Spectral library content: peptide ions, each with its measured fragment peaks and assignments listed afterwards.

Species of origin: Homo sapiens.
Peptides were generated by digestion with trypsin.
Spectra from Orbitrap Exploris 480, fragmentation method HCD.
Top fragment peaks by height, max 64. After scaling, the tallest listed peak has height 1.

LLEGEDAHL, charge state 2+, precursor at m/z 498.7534
mz = 110.071 | y = 0.302 | annotation = immonium H
mz = 120.081 | y = 0.170
mz = 120.100 | y = 0.052
mz = 146.248 | y = 0.040
mz = 156.077 | y = 0.072
mz = 199.180 | y = 1.000 | annotation = a2
mz = 209.103 | y = 0.072 | annotation = internal-AH
mz = 215.138 | y = 0.065
mz = 227.175 | y = 0.299 | annotation = b2
mz = 230.115 | y = 0.050
mz = 251.149 | y = 0.076 | annotation = y2-H2O
mz = 269.160 | y = 0.550 | annotation = y2
mz = 296.665 | y = 0.061
mz = 340.198 | y = 0.105 | annotation = y3
mz = 375.002 | y = 0.051
mz = 385.195 | y = 0.055
mz = 455.222 | y = 0.077 | annotation = y4
mz = 510.198 | y = 0.086
mz = 540.119 | y = 0.049
mz = 611.246 | y = 0.168
mz = 639.235 | y = 0.202
mz = 641.287 | y = 0.293 | annotation = y6
mz = 752.324 | y = 0.276 | annotation = y7-H2O
mz = 770.331 | y = 0.470 | annotation = y7
mz = 883.412 | y = 0.134 | annotation = y8
mz = 888.305 | y = 0.052
Est. probability: 99%

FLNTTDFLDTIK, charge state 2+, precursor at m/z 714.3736
mz = 117.070 | y = 0.067
mz = 119.085 | y = 0.060
mz = 120.081 | y = 1.000 | annotation = immonium F
mz = 120.091 | y = 0.071
mz = 121.065 | y = 0.064
mz = 121.102 | y = 0.086
mz = 123.081 | y = 0.119
mz = 125.060 | y = 0.091
mz = 130.086 | y = 0.052 | annotation = y1-NH3
mz = 131.086 | y = 0.159
mz = 133.062 | y = 0.096
mz = 133.102 | y = 0.085
mz = 135.081 | y = 0.067
mz = 136.076 | y = 0.055
mz = 139.076 | y = 0.072
mz = 141.091 | y = 0.058
mz = 147.081 | y = 0.047
mz = 147.114 | y = 0.166 | annotation = y1
mz = 149.096 | y = 0.075
mz = 151.075 | y = 0.067
mz = 157.101 | y = 0.104
mz = 165.091 | y = 0.064
mz = 167.108 | y = 0.053
mz = 169.101 | y = 0.047
mz = 171.076 | y = 0.047
mz = 173.131 | y = 0.051
mz = 177.092 | y = 0.080
mz = 183.117 | y = 0.057
mz = 187.109 | y = 0.057
mz = 187.145 | y = 0.052
mz = 188.103 | y = 0.083 | annotation = internal-NT-CO
mz = 193.122 | y = 0.053
mz = 201.124 | y = 0.065
mz = 203.108 | y = 0.045
mz = 216.100 | y = 0.066 | annotation = internal-NT
mz = 217.083 | y = 0.048 | annotation = internal-TD
mz = 219.138 | y = 0.048
mz = 219.174 | y = 0.049
mz = 221.117 | y = 0.053
mz = 228.134 | y = 0.049 | annotation = internal-LN
mz = 229.122 | y = 0.050
mz = 233.165 | y = 0.723 | annotation = a2
mz = 245.157 | y = 0.053
mz = 261.159 | y = 0.264 | annotation = b2
mz = 263.139 | y = 0.051
mz = 359.229 | y = 0.054
mz = 361.246 | y = 0.094 | annotation = y3
mz = 369.216 | y = 0.052
mz = 375.204 | y = 0.088 | annotation = b3
mz = 473.539 | y = 0.044
mz = 476.270 | y = 0.111 | annotation = y4
mz = 545.236 | y = 0.046
mz = 575.291 | y = 0.078 | annotation = y10-H2O(2+)
mz = 589.352 | y = 0.084 | annotation = y5
mz = 675.298 | y = 0.056 | annotation = b6-NH3
mz = 736.414 | y = 0.205 | annotation = y6
mz = 851.456 | y = 0.191 | annotation = y7
mz = 852.443 | y = 0.050
mz = 952.497 | y = 0.256 | annotation = y8
mz = 1053.544 | y = 0.189 | annotation = y9
mz = 1149.585 | y = 0.072 | annotation = y10-H2O
mz = 1150.575 | y = 0.134 | annotation = y10-NH3
mz = 1167.584 | y = 0.435 | annotation = y10
mz = 1280.685 | y = 0.050 | annotation = y11
Est. probability: 99%

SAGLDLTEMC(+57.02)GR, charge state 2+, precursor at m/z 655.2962
mz = 110.071 | y = 0.031
mz = 120.081 | y = 0.059
mz = 129.102 | y = 0.099
mz = 130.087 | y = 0.051
mz = 131.081 | y = 0.385 | annotation = a2
mz = 133.061 | y = 0.074
mz = 136.076 | y = 0.295
mz = 141.102 | y = 0.029
mz = 143.118 | y = 0.273 | annotation = internal-GL-CO
mz = 147.112 | y = 0.115
mz = 159.076 | y = 0.363 | annotation = b2
mz = 159.091 | y = 0.033
mz = 171.077 | y = 0.053
mz = 171.112 | y = 0.135 | annotation = internal-GL
mz = 173.057 | y = 0.033
mz = 175.120 | y = 0.095 | annotation = y1
mz = 183.112 | y = 0.034
mz = 185.165 | y = 0.037
mz = 199.181 | y = 0.047
mz = 200.140 | y = 0.069
mz = 201.124 | y = 0.088 | annotation = internal-LD-CO
mz = 214.118 | y = 0.029
mz = 216.098 | y = 0.594 | annotation = b3
mz = 229.119 | y = 0.046 | annotation = internal-LD
mz = 232.141 | y = 0.063 | annotation = y2
mz = 242.153 | y = 0.042
mz = 260.195 | y = 0.036
mz = 284.159 | y = 0.042
mz = 286.140 | y = 0.239 | annotation = internal-GLD
mz = 292.078 | y = 0.032 | annotation = internal-MC(+57.02)
mz = 301.187 | y = 0.161 | annotation = a4
mz = 329.181 | y = 0.046 | annotation = b4
mz = 357.177 | y = 0.050 | annotation = internal-AGLD
mz = 375.145 | y = 0.039 | annotation = y3-NH3
mz = 392.170 | y = 0.104 | annotation = y3
mz = 395.178 | y = 0.058
mz = 398.205 | y = 0.038
mz = 416.212 | y = 0.030 | annotation = a5
mz = 426.199 | y = 0.077 | annotation = b5-H2O
mz = 444.209 | y = 0.104 | annotation = b5
mz = 482.202 | y = 0.032 | annotation = y8-H2O(2+)
mz = 523.210 | y = 0.260 | annotation = y4
mz = 539.282 | y = 0.035 | annotation = b6-H2O
mz = 583.771 | y = 0.040
mz = 646.348 | y = 0.059
mz = 652.252 | y = 0.362 | annotation = y5
mz = 720.316 | y = 0.034
mz = 735.286 | y = 0.029 | annotation = y6-H2O
mz = 753.300 | y = 0.900 | annotation = y6
mz = 821.363 | y = 0.035
mz = 848.378 | y = 0.040 | annotation = y7-H2O
mz = 866.384 | y = 0.573 | annotation = y7
mz = 934.455 | y = 0.034
mz = 963.403 | y = 0.097 | annotation = y8-H2O
mz = 964.387 | y = 0.033 | annotation = y8-NH3
mz = 981.148 | y = 0.037
mz = 981.411 | y = 1.000 | annotation = y8
mz = 984.429 | y = 0.044
mz = 1081.468 | y = 0.044
mz = 1094.491 | y = 0.106 | annotation = y9
mz = 1098.457 | y = 0.128
mz = 1151.517 | y = 0.314 | annotation = y10
mz = 1197.532 | y = 0.046
mz = 1211.563 | y = 0.071
Est. probability: 99%

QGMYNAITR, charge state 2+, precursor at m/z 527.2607
mz = 110.072 | y = 0.080
mz = 120.081 | y = 0.081
mz = 127.087 | y = 0.046
mz = 129.102 | y = 0.536
mz = 130.086 | y = 0.058
mz = 136.075 | y = 1.000 | annotation = immonium Y
mz = 138.055 | y = 0.235
mz = 140.082 | y = 0.070
mz = 146.064 | y = 0.102
mz = 147.113 | y = 0.085
mz = 155.082 | y = 0.045
mz = 158.092 | y = 0.094 | annotation = a2
mz = 168.077 | y = 0.273 | annotation = b2-H2O
mz = 169.061 | y = 0.068 | annotation = b2-NH3
mz = 171.076 | y = 0.119
mz = 174.058 | y = 0.268
mz = 175.119 | y = 0.301 | annotation = y1
mz = 185.165 | y = 0.167
mz = 186.087 | y = 0.191 | annotation = b2
mz = 202.054 | y = 0.089
mz = 213.160 | y = 0.054
mz = 219.079 | y = 0.140
mz = 220.110 | y = 0.054
mz = 228.171 | y = 0.056
mz = 258.181 | y = 0.160
mz = 259.140 | y = 0.069 | annotation = y2-NH3
mz = 262.152 | y = 0.128
mz = 276.166 | y = 0.209 | annotation = y2
mz = 278.114 | y = 0.074 | annotation = internal-YN
mz = 299.117 | y = 0.058 | annotation = b3-H2O
mz = 300.103 | y = 0.117 | annotation = b3-NH3
mz = 303.101 | y = 0.357
mz = 317.129 | y = 0.089 | annotation = b3
mz = 326.200 | y = 0.055
mz = 361.128 | y = 0.060
mz = 389.250 | y = 0.185 | annotation = y3
mz = 409.222 | y = 0.045
mz = 421.770 | y = 0.352
mz = 426.244 | y = 0.119
mz = 435.171 | y = 0.073
mz = 460.286 | y = 0.379 | annotation = y4
mz = 486.757 | y = 0.082
mz = 509.742 | y = 0.064
mz = 518.255 | y = 0.803 | annotation = prec-H2O(2+)
mz = 523.298 | y = 0.865
mz = 557.305 | y = 0.134 | annotation = y5-NH3
mz = 561.299 | y = 0.059
mz = 574.330 | y = 0.562 | annotation = y5
mz = 585.299 | y = 0.072
mz = 622.324 | y = 0.047
mz = 647.257 | y = 0.046 | annotation = b6-H2O
mz = 648.246 | y = 0.100 | annotation = b6-NH3
mz = 651.390 | y = 0.121
mz = 696.434 | y = 0.056
mz = 720.370 | y = 0.115 | annotation = y6-NH3
mz = 721.395 | y = 0.102
mz = 737.393 | y = 0.482 | annotation = y6
mz = 748.367 | y = 0.059
mz = 750.462 | y = 0.046
mz = 834.481 | y = 0.106
mz = 842.537 | y = 0.193
mz = 868.430 | y = 0.282 | annotation = y7
mz = 925.456 | y = 0.258 | annotation = y8
mz = 972.506 | y = 0.052
Est. probability: 99%